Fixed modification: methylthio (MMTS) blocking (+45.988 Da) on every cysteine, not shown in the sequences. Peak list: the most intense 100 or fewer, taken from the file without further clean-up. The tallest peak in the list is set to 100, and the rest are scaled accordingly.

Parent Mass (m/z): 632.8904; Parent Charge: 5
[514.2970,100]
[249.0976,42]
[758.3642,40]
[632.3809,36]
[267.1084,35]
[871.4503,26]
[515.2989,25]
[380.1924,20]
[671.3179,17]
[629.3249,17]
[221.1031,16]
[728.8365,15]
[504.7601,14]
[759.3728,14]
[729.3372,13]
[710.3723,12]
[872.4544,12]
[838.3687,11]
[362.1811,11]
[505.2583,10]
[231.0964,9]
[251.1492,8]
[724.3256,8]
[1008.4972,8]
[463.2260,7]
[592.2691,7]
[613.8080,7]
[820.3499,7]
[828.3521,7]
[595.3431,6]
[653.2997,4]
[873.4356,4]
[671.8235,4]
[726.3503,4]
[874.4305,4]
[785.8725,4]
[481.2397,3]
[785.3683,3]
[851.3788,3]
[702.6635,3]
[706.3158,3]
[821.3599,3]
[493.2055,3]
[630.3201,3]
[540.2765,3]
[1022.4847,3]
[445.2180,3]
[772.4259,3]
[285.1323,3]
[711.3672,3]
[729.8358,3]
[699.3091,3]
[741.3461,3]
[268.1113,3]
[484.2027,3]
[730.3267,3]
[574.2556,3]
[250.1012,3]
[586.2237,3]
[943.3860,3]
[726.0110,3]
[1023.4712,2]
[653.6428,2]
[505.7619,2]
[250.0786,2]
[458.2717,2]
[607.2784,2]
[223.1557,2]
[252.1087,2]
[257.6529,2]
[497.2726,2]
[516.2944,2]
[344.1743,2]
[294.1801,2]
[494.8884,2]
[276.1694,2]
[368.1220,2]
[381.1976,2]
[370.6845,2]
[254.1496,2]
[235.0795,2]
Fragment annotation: y4 (514.2970); y4++ (257.6529); y5 +D (629.3249); y6 +E (758.3642); y7 +I (871.4503); y8++ +H (504.7601); y9++ +A (540.2765); y10++ +F (613.8080); y11++ +D (671.3179); y12++ +N[+0.9840] (728.8365); y18+++ (726.0110); b2 +EH (267.1084); b3 +L (380.1924); b4 +T (481.2397); b7 +EGG (724.3256); b8 +N (838.3687); b9++ +M[+15.9949] (493.2055); y4-NH3 (497.2726); y6-NH3 (741.3461); y6-H2O++ (370.6845); b2-H2O (249.0976); b3-H2O (362.1811); b4-H2O (463.2260); b5-H2O (592.2691); b7-H2O (706.3158); b8-H2O (820.3499); b9-H2O++ (484.2027); int(HL-CO) (223.1557); int(TE) (231.0964); int(HL) (251.1492); int(HN) (252.1087); int(FH) (285.1323); b2-H2O iso1 (250.1012); b2 iso1 (268.1113); b3 iso1 (381.1976); y8++ iso1 (505.2583); y8++ iso2 (505.7619); y4 iso1 (515.2989); y11++ iso1 (671.8235); y18+++ iso1 (726.3503); y12++ iso1 (729.3372); y12++ iso2 (729.8358); y6 iso1 (759.3728); b8-H2O iso1 (821.3599); y7 iso1 (872.4544)
Shortlist:
1) EHLTEGGNM[+15.9949]AFHNHLN[+0.9840]DFAHIEDPLER - highly likely, 90%
PTMs: oxidation on M9 and deamidation on N16
Formula: C136H198N40O46S
Theoretical neutral mass: 3159.4105 Da
Backbone bonds with an ion: 15 of 26
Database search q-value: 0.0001
Protein match: Inorganic phosphate transporter PHO84 (PHO84, P25297)
Protein's organism: Saccharomyces cerevisiae
Precursor neutral mass: 3159.416 Da
Order not shown by the fragments: E1-H2, E5-G7, A10-L15, P24-R27

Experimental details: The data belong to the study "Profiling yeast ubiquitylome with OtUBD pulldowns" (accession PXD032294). Species of origin: Saccharomyces cerevisiae. The sample: material: whole cell lysate, affinity pulldown eluate; medium: YPD; time: mid-exponential phase. Enzyme: trypsin. The experiment used Q Exactive as its mass spectrometer.